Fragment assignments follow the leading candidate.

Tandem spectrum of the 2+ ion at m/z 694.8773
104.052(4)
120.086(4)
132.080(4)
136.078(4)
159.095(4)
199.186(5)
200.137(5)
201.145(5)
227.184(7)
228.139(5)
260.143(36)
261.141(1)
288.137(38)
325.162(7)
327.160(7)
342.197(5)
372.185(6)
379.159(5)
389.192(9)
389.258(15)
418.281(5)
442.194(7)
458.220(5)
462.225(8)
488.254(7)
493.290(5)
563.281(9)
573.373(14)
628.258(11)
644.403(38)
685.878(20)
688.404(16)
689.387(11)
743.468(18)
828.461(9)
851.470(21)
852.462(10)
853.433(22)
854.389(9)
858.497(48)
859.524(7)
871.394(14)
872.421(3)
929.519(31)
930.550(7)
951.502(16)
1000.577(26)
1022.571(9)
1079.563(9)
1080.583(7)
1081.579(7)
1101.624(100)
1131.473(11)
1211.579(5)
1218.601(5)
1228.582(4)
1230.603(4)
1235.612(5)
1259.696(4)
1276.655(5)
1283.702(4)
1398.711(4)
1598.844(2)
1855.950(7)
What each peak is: y3 +ITR = 389.258; y5 +AI = 573.373; y6 +A = 644.403; y7 +V = 743.468; y8 +D = 858.497; y10 +AA = 1000.577; y11 +T = 1101.624; b2 +TW = 288.137; a2 = 260.143; precursor-H2O++ = 685.878
Putative IDs:
- TWTAADVAAIITR [0.99]
Mods: none
Elemental formula: C62H101N17O19
Share of listed intensity explained: 46%
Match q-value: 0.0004
Observed mass: 1387.740 Da
Order not shown by the fragments: T1-W2, A9-I10, I11-R13

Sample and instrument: Digested with trypsin.